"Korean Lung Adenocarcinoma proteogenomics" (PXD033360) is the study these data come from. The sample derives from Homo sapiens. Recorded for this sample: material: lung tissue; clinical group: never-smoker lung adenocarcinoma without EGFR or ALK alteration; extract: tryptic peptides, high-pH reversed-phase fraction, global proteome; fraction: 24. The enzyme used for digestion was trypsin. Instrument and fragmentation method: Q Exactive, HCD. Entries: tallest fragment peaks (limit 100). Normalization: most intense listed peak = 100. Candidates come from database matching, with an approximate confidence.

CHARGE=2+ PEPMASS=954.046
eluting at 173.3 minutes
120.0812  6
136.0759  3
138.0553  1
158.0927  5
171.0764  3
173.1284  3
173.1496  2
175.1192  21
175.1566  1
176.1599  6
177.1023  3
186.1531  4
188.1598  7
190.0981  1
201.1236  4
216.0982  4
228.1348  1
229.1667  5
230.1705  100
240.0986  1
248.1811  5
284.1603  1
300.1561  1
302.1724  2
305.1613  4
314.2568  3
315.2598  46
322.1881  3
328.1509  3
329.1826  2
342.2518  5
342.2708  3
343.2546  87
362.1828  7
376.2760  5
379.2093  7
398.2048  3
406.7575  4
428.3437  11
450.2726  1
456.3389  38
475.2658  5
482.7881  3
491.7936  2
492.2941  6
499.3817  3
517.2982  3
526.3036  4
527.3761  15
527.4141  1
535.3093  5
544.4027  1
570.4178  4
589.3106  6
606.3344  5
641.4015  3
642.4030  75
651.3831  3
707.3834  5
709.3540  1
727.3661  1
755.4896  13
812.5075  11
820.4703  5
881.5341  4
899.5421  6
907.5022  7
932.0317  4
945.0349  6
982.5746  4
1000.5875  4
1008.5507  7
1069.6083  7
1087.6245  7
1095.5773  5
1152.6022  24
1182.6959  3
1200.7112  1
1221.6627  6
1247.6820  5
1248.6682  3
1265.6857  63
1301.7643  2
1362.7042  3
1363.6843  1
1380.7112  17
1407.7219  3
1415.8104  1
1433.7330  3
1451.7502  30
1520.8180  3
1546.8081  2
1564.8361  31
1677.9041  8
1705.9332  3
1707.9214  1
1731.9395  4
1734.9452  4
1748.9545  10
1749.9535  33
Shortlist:
#1 (tmt)-LIADLGSTSITNLGFR 99%
Modified residues: a TMT 6/10/11-plex tag on the N-terminus | Formula: C82[13C]4H144N21[15N]O26 | Calculated mass: 1906.0727 Da | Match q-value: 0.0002 | Species: Homo sapiens | Observed mass: 1906.077 Da
Fragment matches: 230.1705 -> tag ion; 343.2546 -> b1; 642.4030 -> b4; 1265.6857 -> y12; 315.2598 -> a1; 456.3389 -> b2; 1564.8361 -> y15; 1451.7502 -> y14; 1152.6022 -> y11; 175.1192 -> y1; 1380.7112 -> y13; 527.3761 -> b3; 755.4896 -> b5; 812.5075 -> b6; 428.3437 -> a2; 907.5022 -> y8; 1069.6083 -> b9-H2O; 362.1828 -> y3-NH3; 379.2093 -> y3; 1087.6245 -> b9; 1008.5507 -> y9; 899.5421 -> b7; 120.0812 -> imm(F); 589.3106 -> y5-NH3; 492.2941 -> y4; 945.0349 -> parent-H2O++; 158.0927 -> y1-NH3; 707.3834 -> y6; 606.3344 -> y5; 475.2658 -> y4-NH3; 1247.6820 -> y12-H2O; 1095.5773 -> y10; 820.4703 -> y7; 305.1613 -> y2-NH3; 982.5746 -> b8-H2O; 1000.5875 -> b8; 201.1236 -> int. SI; 216.0982 -> int. TN; 881.5341 -> b7-H2O; 1182.6959 -> b10-H2O; 1433.7330 -> y14-H2O; 499.3817 -> a3; 322.1881 -> y2; 1248.6682 -> y12-NH3; 1362.7042 -> y13-H2O; 173.1284 -> int. SI-CO; 1301.7643 -> b11; 302.1724 -> int. TSI; 329.1826 -> int. ITN; 300.1561 -> int. IAD; 1363.6843 -> y13-NH3; 284.1603 -> int. TSI-H2O; 228.1348 -> int. NL; 1200.7112 -> b10